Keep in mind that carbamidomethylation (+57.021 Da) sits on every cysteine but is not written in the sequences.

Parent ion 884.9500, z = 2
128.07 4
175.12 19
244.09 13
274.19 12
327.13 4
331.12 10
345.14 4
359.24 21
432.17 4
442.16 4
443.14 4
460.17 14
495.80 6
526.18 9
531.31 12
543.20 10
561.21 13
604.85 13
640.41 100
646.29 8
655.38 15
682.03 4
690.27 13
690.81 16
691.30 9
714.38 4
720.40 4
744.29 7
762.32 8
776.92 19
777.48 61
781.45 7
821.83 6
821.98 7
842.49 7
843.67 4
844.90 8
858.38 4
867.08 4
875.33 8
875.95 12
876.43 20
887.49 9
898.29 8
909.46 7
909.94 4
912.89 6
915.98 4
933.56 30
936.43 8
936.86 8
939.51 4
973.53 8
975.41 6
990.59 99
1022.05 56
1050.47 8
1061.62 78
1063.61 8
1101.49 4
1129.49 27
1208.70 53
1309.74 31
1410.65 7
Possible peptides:
* TDNETFAGGVHPAIALR, probability 0.99
Formula: C77H121N23O25; Error: -2.8 ppm; Intensity explained: 72%; From protein: RNA-binding protein RO60 (RO60, P10155); Protein positions: 468-484
Peak labels: 175.12 (y1), 244.09 (int NE), 327.13 (int NET-H2O), 331.12 (b3), 345.14 (int NET), 359.24 (y3), 432.17 (a4), 442.16 (b4-H2O), 443.14 (b4-NH3), 460.17 (b4), 495.80 (y10 2+), 531.31 (y11 2+), 543.20 (b5-H2O), 561.21 (b5), 604.85 (y12 2+), 640.41 (y6), 655.38 (y13 2+), 690.27 (b6-H2O), 776.92 (y15 2+), 777.48 (y7), 875.95 (precursor-H2O 2+), 876.43 (precursor-NH3 2+), 933.56 (y9), 975.41 (b10-NH3), 990.59 (y10), 1061.62 (y11), 1129.49 (b11), 1208.70 (y12), 1309.74 (y13), 1410.65 (b14)

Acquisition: Organism of origin: Homo sapiens. Recorded for this sample: run type: fraction series; strain: HEK293; material: cells; fraction: 12. Fragmented using HCD.